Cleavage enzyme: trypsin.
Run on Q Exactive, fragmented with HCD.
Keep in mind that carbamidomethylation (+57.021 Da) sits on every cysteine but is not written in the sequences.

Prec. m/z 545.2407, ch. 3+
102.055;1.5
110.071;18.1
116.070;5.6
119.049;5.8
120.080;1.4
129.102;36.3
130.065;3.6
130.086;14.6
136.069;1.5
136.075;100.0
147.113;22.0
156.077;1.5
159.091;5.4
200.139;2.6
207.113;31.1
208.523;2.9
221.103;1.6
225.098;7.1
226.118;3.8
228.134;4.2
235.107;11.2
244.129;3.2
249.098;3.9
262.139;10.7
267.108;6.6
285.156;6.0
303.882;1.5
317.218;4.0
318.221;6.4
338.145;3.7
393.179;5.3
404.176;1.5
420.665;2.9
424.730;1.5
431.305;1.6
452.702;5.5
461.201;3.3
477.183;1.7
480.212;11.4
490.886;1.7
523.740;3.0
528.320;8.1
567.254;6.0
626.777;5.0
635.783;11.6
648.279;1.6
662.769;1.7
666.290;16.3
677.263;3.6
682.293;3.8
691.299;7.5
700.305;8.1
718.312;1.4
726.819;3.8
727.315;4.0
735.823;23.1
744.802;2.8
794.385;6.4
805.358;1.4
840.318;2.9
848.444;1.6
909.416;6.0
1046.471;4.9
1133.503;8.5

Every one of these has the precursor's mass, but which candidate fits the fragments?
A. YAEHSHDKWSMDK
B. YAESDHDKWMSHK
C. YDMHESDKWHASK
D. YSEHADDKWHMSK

Answer: A

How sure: secure
Annotated peaks: 136.075 imm Y, 129.102 y1-H2O, 207.113 a2, 735.823 y12++, 147.113 y1, 110.071 imm H, 666.290 y5, 130.086 y1-NH3, 635.783 y10++, 480.212 y4, 235.107 b2, 262.139 y2, 1133.503 y9, 700.305 y11++, 691.299 y11-H2O++, 225.098 internal HS, 267.108 internal EH, 794.385 y6, 567.254 y9++, 909.416 y7, 159.091 imm W, 393.179 y3, 626.777 y10-H2O++, 1046.471 y8, 727.315 y12-NH3++, 249.098 internal EH-H2O, 726.819 y12-H2O++, 338.145 internal AEH, 244.129 y2-H2O, 523.740 y8++, 420.665 b7++, 840.318 b7, 490.886 y12+++, 477.183 internal HSHD, 648.279 y5-H2O, 102.055 imm E